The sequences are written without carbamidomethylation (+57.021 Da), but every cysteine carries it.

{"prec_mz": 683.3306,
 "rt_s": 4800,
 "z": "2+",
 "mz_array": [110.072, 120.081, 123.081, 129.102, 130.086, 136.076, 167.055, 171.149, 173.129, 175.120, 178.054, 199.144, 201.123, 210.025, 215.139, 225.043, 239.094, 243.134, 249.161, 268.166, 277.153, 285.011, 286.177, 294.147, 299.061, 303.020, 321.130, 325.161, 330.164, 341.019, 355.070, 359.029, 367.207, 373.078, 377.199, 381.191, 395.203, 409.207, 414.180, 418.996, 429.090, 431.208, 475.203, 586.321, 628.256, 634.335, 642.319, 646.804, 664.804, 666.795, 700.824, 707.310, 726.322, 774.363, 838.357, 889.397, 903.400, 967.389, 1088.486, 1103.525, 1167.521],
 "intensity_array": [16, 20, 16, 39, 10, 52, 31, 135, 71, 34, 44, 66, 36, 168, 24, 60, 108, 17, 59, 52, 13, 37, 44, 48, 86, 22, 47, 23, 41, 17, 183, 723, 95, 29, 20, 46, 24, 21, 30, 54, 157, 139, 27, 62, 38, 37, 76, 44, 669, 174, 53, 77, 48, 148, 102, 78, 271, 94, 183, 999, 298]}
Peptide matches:
1. VVSIEMFEHM[Oxidation]K: 99%
Modifications: oxidation on M10
Error: -0.1 ppm
Intensity explained: 42%
Cleavages seen: 7 of 10
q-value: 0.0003
Observed mass: 1364.647 Da
Residues whose order the peaks leave open: F7-E8, M10-K11
Annotation: 294.147 = y(2), 431.208 = y(3), 707.310 = y(5), 838.357 = y(6), 967.389 = y(7), 1167.521 = y(9), 199.144 = b(2), 286.177 = b(3), 129.102 = y(1)-H2O, 130.086 = y(1)-NH3, 367.207 = y(3)-CH4SO, 414.180 = y(3)-NH3, 774.363 = y(6)-CH4SO, 903.400 = y(7)-CH4SO, 475.203 = y(7)-H2O++, 1103.525 = y(9)-CH4SO, 268.166 = b(3)-H2O, 171.149 = a(2), 110.072 = immonium H, 120.081 = immonium F

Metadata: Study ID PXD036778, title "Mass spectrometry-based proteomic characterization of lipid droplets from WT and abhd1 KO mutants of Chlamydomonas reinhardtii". Sample origin: Chlamydomonas reinhardtii. Proteolytic enzyme: trypsin. Recorded on Q Exactive HF.